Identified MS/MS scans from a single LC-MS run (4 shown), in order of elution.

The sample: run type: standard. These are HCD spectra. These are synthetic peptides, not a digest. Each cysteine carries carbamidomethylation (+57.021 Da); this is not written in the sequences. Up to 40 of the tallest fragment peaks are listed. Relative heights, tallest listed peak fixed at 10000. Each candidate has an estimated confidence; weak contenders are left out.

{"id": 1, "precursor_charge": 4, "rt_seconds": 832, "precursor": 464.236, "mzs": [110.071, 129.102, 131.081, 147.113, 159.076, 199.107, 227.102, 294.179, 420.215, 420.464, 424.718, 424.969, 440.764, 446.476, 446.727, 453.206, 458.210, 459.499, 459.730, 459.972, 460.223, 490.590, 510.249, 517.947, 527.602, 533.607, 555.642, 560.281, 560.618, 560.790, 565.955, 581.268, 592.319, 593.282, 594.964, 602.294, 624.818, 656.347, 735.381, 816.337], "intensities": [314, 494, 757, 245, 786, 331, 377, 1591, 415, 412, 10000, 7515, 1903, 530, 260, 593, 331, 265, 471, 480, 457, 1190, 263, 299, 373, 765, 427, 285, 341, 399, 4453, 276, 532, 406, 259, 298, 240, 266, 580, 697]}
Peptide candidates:
#1 ASPESAQSTDPGRAARPR (high)
Modified residues: none
Order not fixed by the main ion series: S5-A6, S8-D10, P11-R18
Assignments: 131.08 a2, 159.08 b2, 294.18 y8^3, 424.72 y16^4, 424.97 y16^4 iso1, 440.76 y8^2, 446.48 y17^4, 446.73 y17^4 iso1, 459.73 parent-18^4, 490.59 y14^3, 533.61 y15^3, 565.96 y16^3, 592.32 y11^2, 594.96 y17^3, 656.35 y12^2, 735.38 y14^2

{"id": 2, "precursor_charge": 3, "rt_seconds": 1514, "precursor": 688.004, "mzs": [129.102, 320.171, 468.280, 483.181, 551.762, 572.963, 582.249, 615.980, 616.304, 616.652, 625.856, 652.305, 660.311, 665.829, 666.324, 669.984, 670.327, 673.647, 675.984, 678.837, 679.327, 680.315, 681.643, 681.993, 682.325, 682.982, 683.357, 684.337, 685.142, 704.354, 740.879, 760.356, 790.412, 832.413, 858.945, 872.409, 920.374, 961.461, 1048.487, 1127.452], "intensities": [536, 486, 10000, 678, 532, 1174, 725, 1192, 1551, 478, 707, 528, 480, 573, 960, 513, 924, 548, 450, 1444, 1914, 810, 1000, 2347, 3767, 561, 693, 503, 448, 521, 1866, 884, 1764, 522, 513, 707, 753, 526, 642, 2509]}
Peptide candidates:
#1 SEEHVDDVTDPSIHLRGR (high)
Modified residues: none
Order not fixed by the main ion series: S1-E2, V8-D10, P11-R18
Assignments: 468.28 y8^2, 483.18 b4, 572.96 y15^3, 582.25 b5, 615.98 y16^3, 625.86 y11^2, 681.99 parent-18^3, 682.33 parent-17^3, 683.36 y12^2, 740.88 y13^2, 790.41 y14^2, 858.95 y15^2, 1127.45 b10

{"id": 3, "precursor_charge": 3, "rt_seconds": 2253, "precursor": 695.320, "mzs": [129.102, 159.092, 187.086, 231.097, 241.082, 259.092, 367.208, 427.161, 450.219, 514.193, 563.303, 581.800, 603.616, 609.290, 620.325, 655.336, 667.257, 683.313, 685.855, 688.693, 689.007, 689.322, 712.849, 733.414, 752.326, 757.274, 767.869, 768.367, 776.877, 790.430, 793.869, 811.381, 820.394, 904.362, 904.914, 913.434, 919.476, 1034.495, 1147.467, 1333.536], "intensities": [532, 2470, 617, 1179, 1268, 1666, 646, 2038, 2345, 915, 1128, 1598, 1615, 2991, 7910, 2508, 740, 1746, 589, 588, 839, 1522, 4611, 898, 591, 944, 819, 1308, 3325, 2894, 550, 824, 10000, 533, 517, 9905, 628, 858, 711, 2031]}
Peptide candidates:
#1 EEWSQDFKDEGLGISTDK (very high)
Modified residues: none
Order not fixed by the main ion series: S15-K18
Assignments: 129.10 y1-18, 159.09 W immonium, 231.10 a2, 241.08 b2-18, 259.09 b2, 367.21 y7^2, 427.16 b3-18, 450.22 y4, 514.19 b4-18, 563.30 y5, 581.80 y11^2, 609.29 y16^3, 620.33 y6, 655.34 y12^2, 689.32 parent-18^3, 712.85 y13^2, 733.41 y7, 752.33 b13-18^2, 757.27 b6-18, 767.87 y14-18^2, 768.37 y14-17^2, 776.88 y14^2, 790.43 y8, 811.38 y15-18^2, 820.39 y15^2, 904.91 y16-17^2, 913.43 y16^2, 919.48 y9, 1034.50 y10, 1147.47 b9-18, 1333.54 b11-18

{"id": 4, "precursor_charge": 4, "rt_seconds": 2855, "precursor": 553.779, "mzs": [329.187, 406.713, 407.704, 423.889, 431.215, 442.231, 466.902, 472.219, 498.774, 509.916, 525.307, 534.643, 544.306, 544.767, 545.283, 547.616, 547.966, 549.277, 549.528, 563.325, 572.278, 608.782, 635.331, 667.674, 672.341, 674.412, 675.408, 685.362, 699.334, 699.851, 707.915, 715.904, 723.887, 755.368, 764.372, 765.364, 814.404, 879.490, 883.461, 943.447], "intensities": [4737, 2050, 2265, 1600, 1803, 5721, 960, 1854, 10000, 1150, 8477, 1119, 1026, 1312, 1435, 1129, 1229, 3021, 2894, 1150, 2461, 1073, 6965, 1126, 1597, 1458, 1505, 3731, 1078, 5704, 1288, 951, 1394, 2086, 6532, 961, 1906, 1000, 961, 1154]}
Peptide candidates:
#1 AQRDTIEECLLAICNHLR (high)
Modified residues: only the fixed ones
Order not fixed by the main ion series: A1-T5, C9-L10, C14-R18
Assignments: 406.71 y6^2, 407.70 b7^2, 423.89 y10^3, 442.23 y7^2, 466.90 y11^3, 498.77 y8^2, 509.92 y12^3, 547.62 y13^3, 549.28 parent-18^4, 549.53 parent-18^4 iso1, 572.28 b5, 608.78 b10^2, 635.33 y10^2, 685.36 b6, 699.33 y5, 699.85 y11^2, 755.37 y12-18^2, 764.37 y12^2, 814.40 b7, 883.46 y7, 943.45 b8